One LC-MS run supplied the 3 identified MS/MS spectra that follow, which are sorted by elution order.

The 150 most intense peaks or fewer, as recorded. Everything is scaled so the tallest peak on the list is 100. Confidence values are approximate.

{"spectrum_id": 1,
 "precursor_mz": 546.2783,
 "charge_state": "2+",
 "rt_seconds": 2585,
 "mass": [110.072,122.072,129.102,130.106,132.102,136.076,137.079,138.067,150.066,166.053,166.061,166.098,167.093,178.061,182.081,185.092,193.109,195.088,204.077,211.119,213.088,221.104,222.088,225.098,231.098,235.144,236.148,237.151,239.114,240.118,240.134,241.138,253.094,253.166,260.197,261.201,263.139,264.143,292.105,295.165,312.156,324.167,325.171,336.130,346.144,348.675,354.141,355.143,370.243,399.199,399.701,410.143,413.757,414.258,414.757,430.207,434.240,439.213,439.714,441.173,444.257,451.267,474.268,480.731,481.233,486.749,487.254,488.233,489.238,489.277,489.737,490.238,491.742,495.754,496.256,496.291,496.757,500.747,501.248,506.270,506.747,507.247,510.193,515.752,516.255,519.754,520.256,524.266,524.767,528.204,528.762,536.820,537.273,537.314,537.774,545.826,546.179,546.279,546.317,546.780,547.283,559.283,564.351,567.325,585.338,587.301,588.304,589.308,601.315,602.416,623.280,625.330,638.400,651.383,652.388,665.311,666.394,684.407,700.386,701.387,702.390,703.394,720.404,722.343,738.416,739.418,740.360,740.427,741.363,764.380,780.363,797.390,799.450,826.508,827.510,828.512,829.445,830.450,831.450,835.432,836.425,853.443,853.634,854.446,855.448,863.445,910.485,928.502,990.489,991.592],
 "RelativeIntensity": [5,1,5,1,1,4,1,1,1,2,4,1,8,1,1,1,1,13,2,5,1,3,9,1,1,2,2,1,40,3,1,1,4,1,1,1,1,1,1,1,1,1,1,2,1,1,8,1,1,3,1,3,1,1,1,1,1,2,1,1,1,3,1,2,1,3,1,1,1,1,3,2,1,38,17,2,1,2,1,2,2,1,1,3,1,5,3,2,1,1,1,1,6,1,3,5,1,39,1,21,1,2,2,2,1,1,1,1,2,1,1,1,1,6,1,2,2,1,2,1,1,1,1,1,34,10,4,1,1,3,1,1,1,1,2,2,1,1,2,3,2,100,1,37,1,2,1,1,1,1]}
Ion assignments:
- 853.443: y7
- 239.114: b2
- 546.279: precursor^2+
- 495.754: y8^2+
- 854.446: y7 isotope
- 738.416: y6
- 546.780: precursor^2+ isotope
- 496.256: y8^2+ isotope
- 739.418: y6 isotope
- 354.141: b3
- 537.273: precursor-H2O^2+
- 651.383: y5
- 211.119: a2
- 110.072: imm. H
- 136.076: imm. Y
- 253.094: internal HD
- 835.432: y7-H2O
- 240.118: b2 isotope
- 486.749: y8-H2O^2+
- 399.199: b7^2+
- 537.774: precursor-H2O^2+ isotope
- 221.104: b2-H2O
- 451.267: y3
- 336.130: b3-H2O
- 564.351: y4
- 480.731: b8^2+
- 855.448: y7 2nd isotope
- 652.388: y5 isotope
- 295.165: y2
- 496.757: y8^2+ 2nd isotope
- 434.240: y3-NH3
- 547.283: precursor^2+ 2nd isotope
- 528.204: b5
- 441.173: b4
- 780.363: b7-NH3
- 355.143: b3 isotope
- 137.079: imm. Y isotope
- 481.233: b8^2+ isotope
- 487.254: y8-H2O^2+ isotope
- 740.427: y6 2nd isotope
- 132.102: y1
- 510.193: b5-H2O
- 720.404: y6-H2O
- 399.701: b7^2+ isotope
- 225.098: internal HD-CO
- 797.390: b7
- 623.280: b6-H2O
- 444.257: internal SSIR
Matches:
1) THDSSIRYL: near certain
Precursor error: +1.2 ppm
Matched intensity: 72%
Organism: Homo sapiens

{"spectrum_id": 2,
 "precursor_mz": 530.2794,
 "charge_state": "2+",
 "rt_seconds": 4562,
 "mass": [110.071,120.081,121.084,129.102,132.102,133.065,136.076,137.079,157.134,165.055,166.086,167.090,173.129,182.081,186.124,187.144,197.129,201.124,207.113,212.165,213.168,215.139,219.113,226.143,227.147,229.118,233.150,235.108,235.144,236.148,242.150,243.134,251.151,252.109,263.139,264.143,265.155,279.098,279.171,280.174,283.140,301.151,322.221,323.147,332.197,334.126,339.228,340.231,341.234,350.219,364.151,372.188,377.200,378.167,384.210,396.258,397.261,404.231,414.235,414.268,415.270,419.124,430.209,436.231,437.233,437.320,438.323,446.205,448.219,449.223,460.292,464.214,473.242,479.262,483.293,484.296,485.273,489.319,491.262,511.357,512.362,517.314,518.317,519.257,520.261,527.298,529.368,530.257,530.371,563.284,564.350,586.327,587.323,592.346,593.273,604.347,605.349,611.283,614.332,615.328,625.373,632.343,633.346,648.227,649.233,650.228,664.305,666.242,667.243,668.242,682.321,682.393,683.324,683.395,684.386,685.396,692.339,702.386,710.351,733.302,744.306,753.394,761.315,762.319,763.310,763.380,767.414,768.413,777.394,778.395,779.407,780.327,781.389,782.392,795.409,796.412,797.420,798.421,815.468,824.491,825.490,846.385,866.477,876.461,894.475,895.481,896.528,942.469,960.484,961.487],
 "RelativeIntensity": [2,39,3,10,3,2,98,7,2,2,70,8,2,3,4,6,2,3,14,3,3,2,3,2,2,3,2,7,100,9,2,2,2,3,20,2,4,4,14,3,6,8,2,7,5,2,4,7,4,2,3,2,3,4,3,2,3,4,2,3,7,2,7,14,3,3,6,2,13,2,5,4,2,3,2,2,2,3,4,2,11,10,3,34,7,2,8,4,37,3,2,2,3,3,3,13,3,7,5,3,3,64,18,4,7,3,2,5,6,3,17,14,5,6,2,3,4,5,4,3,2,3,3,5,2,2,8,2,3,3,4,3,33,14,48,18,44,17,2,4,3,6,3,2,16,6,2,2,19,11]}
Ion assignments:
- 235.144: a2
- 136.076: imm. Y
- 166.086: y1
- 797.420: y7
- 120.081: imm. F
- 781.389: b7
- 263.139: b2
- 960.484: y8
- 798.421: y7 isotope
- 894.475: b8
- 782.392: b7 isotope
- 682.393: y6
- 279.171: y2
- 448.219: internal DGKF
- 961.487: y8 isotope
- 236.148: a2 isotope
- 301.151: internal DGK
- 167.090: y1 isotope
- 137.079: imm. Y isotope
- 683.395: y6 isotope
- 895.481: b8 isotope
- 332.197: y3-H2O
- 460.292: internal KFAI
- 692.339: b6-H2O
- 464.214: internal YDGK
- 186.124: internal GK
- 404.231: internal GKFA
- 779.407: y7-H2O
- 279.098: internal YD
- 710.351: b6
- 378.167: b3
- 219.113: internal FA
- 280.174: y2 isotope
- 479.262: y4-H2O
- 563.284: b5
- 625.373: y5
- 121.084: imm. F isotope
- 866.477: a8
- 753.394: a7
- 876.461: b8-H2O
- 449.223: internal DGKF isotope
- 264.143: b2 isotope
- 763.380: b7-H2O
- 942.469: y8-H2O
Matches:
1) VYDGKFAIF: near certain
Precursor error: +0.5 ppm
Matched intensity: 51%
Organism: Homo sapiens

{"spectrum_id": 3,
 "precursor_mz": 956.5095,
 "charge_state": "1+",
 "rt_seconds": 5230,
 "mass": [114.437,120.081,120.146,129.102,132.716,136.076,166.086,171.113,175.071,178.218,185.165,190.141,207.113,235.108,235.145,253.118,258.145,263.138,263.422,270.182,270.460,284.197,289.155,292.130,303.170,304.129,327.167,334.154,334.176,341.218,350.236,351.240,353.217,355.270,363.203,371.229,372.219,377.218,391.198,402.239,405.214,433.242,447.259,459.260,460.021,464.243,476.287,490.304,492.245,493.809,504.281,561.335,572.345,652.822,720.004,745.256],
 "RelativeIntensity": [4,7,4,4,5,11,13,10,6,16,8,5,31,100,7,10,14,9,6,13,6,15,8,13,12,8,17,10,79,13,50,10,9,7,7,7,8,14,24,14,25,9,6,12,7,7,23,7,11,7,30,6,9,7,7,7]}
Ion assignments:
- 235.108: b2
- 334.176: b3
- 207.113: a2
- 504.281: b5
- 476.287: a5
- 284.197: internal IGL
- 258.145: internal GLS
- 166.086: y1
- 270.182: internal VIG
- 136.076: imm. Y
- 492.245: y5-H2O
- 253.118: y2
- 433.242: internal YVIG
- 371.229: internal IGLS
- 120.081: imm. F
- 447.259: b4
Matches:
1) AYVIGLSSF: near certain
Precursor error: +0.8 ppm
Matched intensity: 48%
Organism: Homo sapiens

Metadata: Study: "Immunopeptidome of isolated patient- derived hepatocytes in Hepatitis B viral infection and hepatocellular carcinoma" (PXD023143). This one is from Homo sapiens. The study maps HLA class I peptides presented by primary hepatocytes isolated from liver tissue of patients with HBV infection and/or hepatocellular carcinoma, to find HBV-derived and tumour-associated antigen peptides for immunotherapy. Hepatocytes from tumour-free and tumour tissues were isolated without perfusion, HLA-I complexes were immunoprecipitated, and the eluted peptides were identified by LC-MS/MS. Sample details: extract: HLA-I bound peptides (immunoprecipitation). Digestion: none; peptides measured without protease treatment. Fragmentation: HCD; instrument: Orbitrap Fusion Lumos.